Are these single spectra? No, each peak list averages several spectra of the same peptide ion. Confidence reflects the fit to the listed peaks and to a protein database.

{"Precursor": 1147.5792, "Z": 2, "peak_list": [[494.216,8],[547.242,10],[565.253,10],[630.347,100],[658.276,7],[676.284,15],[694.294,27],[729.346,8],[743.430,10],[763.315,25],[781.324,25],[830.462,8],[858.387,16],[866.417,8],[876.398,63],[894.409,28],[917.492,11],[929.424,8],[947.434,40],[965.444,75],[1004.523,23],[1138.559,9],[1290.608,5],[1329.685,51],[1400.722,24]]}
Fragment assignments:
  630.347 y6
  743.430 y7
  830.462 y8
  917.492 y9
  1004.523 y10
  1329.685 y13
  1400.722 y14
  494.216 b5
  565.253 b6
  694.294 b7
  781.324 b8
  894.409 b9
  965.444 b10
  1290.608 b13
  547.242 b6-H2O
  676.284 b7-H2O
  763.315 b8-H2O
  876.398 b9-H2O
  947.434 b10-H2O
  866.417 a9
  1138.559 precursor-H2O++
Possible sequences:
#1 SASFTAESIAPEVSSSIPSSLAR - 0.99
Chemical formula: C98H160N26O37
Calculated monoisotopic mass: 2293.1438 Da
Backbone bonds with an ion: 11 of 22
Order not shown by the fragments: S1-T5, P11-V13, P18-R23

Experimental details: Sampled organism(s): Zea mays. The experiment used CID for fragmentation.